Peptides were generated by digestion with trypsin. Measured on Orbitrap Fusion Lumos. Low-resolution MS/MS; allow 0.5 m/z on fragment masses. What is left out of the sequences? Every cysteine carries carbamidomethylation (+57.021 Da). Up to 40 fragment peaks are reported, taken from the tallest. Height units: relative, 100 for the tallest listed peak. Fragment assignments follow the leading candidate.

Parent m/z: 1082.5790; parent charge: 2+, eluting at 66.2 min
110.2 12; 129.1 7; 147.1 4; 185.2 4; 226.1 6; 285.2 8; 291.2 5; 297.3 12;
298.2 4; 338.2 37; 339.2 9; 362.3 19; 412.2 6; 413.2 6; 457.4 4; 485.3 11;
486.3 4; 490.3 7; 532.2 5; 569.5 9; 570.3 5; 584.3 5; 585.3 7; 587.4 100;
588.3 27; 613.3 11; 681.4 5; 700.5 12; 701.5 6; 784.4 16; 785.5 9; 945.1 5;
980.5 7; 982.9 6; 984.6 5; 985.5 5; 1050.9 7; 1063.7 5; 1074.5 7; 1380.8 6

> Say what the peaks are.
147.1,y(1)
291.2,y(3)
362.3,y(4)
490.3,y(5)
587.4,y(6)
700.5,y(7)
984.6,y(10)
1380.8,y(14)
338.2,b(3)
485.3,b(4)
613.3,b(5)
784.4,b(7)
980.5,b(9)
129.1,y(1)-H2O
569.5,y(6)-H2O
1063.7,b(10)-H2O
457.4,a(4)
585.3,a(5)
110.2,imm H
486.3,b(4) isotope
588.3,y(6) isotope
701.5,y(7) isotope
785.5,b(7) isotope

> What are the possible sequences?
- TVHFQGNPVTVANVIPQAGSK, very strong

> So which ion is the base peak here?
The ion y(6) accounts for m/z 587.4: the last 6 residues (PQAGSK), charge 1+.

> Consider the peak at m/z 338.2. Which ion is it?
m/z 338.2 is b(3): the first 3 residues (TVH), charge 1+.

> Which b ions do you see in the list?
b3, b4, b5, b7 and b9.

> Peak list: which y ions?
y1, y3, y4, y5, y6, y7, y10 and y14.